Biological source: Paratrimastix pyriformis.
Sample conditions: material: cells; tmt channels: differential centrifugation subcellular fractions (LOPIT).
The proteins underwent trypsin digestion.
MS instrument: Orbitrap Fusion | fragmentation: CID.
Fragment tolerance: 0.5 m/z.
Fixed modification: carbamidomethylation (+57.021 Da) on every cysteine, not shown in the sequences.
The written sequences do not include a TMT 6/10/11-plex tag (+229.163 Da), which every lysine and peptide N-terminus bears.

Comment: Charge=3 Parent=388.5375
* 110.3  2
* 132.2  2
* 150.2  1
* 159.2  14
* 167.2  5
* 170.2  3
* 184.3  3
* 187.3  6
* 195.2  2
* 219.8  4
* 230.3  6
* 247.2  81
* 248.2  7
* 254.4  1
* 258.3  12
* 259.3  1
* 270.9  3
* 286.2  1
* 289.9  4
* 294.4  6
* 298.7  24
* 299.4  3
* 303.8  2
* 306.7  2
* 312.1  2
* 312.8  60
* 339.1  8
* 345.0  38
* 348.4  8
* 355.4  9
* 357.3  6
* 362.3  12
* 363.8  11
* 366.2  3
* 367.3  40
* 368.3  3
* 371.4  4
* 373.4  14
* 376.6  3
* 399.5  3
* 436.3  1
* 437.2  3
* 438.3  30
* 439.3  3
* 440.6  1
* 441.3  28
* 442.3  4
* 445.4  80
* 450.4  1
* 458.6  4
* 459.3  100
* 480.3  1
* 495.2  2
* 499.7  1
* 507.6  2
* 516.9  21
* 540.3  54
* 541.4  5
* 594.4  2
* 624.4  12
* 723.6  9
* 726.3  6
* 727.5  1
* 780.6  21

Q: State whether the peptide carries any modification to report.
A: Modifications to report: none.

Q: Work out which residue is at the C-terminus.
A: Methionine (M).

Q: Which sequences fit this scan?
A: HAWVGHPM, 0.99

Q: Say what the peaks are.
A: 110.3: immonium H; 159.2: immonium W; 219.8: b2++; 247.2: y2+; 270.9: y5++; 312.8: b3++; 339.1: b7+++ or a1+; 362.3: b4++; 363.8: y6++; 366.2: y3-H2O+; 367.3: b1+; 368.3: b1+ 13C; 399.5: y7++; 438.3: b2+; 439.3: b2+ 13C; 441.3: y4+; 442.3: y4+ 13C; 459.3: b6++; 540.3: y5+; 541.4: y5+ 13C; 624.4: b3+; 723.6: b4+; 726.3: y6+; 727.5: y6+ 13C; 780.6: b5+

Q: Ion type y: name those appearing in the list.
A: y2, y4, y5, y6 and y7.